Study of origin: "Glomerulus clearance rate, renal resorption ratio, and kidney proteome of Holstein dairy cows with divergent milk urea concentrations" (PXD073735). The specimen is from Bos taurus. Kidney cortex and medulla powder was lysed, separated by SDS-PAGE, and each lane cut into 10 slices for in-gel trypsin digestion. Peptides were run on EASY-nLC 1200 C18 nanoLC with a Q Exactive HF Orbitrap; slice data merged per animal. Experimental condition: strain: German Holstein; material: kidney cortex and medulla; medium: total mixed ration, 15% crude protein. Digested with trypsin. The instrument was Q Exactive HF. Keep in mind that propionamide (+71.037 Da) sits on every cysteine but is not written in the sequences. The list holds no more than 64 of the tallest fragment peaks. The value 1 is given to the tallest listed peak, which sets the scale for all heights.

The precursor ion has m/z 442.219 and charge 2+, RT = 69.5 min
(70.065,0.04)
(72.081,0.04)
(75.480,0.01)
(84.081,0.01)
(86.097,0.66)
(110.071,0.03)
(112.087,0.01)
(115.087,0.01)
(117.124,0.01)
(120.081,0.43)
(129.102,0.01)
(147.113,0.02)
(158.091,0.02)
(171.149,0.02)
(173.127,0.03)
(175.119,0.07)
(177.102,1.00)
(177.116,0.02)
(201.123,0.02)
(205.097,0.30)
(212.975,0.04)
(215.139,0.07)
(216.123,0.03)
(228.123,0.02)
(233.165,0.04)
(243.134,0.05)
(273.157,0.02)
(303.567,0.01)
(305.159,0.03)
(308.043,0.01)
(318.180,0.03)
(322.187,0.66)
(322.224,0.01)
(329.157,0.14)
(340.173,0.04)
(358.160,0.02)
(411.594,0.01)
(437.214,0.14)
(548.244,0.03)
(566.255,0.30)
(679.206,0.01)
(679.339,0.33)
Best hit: GFLEDFR, 0.99
Mods: none
Molecular formula: C41H58N10O12
Matched intensity: 87%
Bonds covered: 5 of 6
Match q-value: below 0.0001
Protein's organism: Bos taurus
Measured neutral mass: 882.423 Da
Labelled peaks:
- a2, 177.102
- immonium L/I, 86.097
- y2, 322.187
- immonium F, 120.081
- y5, 679.339
- b2, 205.097
- y4, 566.255
- y3, 437.214
- y1, 175.119
- internal LE-CO, 215.139
- internal LE, 243.134
- y5²⁺, 340.173
- y2-NH3, 305.159
- b3, 318.180
- y4-H2O, 548.244
- y1-NH3, 158.091
- internal LED, 358.160
- immonium R-NH3, 112.087